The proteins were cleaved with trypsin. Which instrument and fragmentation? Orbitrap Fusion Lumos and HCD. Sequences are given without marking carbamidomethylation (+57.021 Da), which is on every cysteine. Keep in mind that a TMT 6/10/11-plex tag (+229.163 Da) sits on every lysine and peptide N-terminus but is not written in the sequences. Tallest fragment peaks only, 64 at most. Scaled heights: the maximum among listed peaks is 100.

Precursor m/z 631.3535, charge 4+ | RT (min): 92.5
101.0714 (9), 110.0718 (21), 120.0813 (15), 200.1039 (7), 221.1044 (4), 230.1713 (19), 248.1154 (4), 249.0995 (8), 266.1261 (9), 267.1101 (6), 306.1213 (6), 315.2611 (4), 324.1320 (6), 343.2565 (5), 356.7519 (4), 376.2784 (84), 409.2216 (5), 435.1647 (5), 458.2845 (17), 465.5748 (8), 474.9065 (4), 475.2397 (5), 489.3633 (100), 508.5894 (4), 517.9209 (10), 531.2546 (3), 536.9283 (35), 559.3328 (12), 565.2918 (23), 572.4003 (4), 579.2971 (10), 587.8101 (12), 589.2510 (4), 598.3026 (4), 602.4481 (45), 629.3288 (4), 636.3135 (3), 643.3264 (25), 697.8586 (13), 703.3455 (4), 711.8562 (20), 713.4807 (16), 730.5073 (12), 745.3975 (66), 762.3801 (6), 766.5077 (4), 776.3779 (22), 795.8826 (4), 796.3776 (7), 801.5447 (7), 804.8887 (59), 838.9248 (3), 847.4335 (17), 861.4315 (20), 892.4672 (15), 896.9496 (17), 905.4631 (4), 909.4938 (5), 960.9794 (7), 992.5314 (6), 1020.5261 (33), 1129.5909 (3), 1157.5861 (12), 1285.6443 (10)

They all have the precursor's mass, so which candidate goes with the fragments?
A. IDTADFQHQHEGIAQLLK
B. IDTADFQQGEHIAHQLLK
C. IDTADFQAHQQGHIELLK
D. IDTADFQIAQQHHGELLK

It's A: IDTADFQHQHEGIAQLLK. Matched b and y ions per candidate: 25 for A, 13 for B, 10 for C and 10 for D.

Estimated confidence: 0.99
Ion assignments: imm(Q) 101.0714; imm(H) 110.0718; imm(F) 120.0813; internal AQ 200.1039; whole tag 230.1713; internal HE-H2O 249.0995; internal QH 266.1261; internal HE 267.1101; internal HEG-H2O 306.1213; a1 315.2611; internal HEG 324.1320; b1 343.2565; y1 376.2784; b2 458.2845; b10^3+ 474.9065; b10^3+ iso1 475.2397; y2 489.3633; b11^3+ 517.9209; b12^3+ 536.9283; b3 559.3328; b8^2+ 579.2971; b14^3+ 598.3026; y3 602.4481; b9^2+ 643.3264; b10-NH3^2+ 703.3455; b10^2+ 711.8562; y4-NH3 713.4807; y4 730.5073; b5 745.3975; b11^2+ 776.3779; b12-H2O^2+ 795.8826; b12-NH3^2+ 796.3776; y5 801.5447; b12^2+ 804.8887; b13^2+ 861.4315; b6 892.4672; b14^2+ 896.9496; b15^2+ 960.9794; a7 992.5314; b7 1020.5261; a8 1129.5909; b8 1157.5861; b9 1285.6443